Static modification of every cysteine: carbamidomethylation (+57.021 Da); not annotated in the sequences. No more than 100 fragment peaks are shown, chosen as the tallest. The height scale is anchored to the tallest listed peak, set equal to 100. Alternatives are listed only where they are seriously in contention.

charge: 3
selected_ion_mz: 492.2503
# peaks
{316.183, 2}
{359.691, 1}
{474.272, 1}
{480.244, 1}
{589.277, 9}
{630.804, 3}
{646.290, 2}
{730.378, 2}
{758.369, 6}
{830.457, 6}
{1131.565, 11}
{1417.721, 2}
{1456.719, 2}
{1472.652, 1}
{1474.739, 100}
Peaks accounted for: [(316.183, "a2"), (589.277, "y5"), (630.804, "y10²⁺"), (730.378, "a5"), (758.369, "b5"), (830.457, "y7"), (1131.565, "y9"), (1474.739, "precursor")]
Interpretation: K(+86.04)EWDLKPMADR
Conf.: 90%
Competing matches: none found
Modifications: hydroxyisobutyrylation on K1 | Theoretical neutral mass: 1473.7286 Da | Mass error: +0.3 ppm | Bonds covered: 5 of 10 | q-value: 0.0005 | Protein: Delta-1-pyrroline-5-carboxylate dehydrogenase, mitochondrial (Aldh4a1, Q8CHT0) | Protein's organism: Mus musculus | Observed mass: 1473.729 Da | Order not shown by the fragments: W3-D4, P7-R11

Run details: Sample origin: Mus musculus. Conditions of this sample: material: kidney. Protease used: trypsin. The instrument in this experiment was timsTOF Pro. Fragment peaks have been charge-reduced to 1+ wherever their charge could be determined.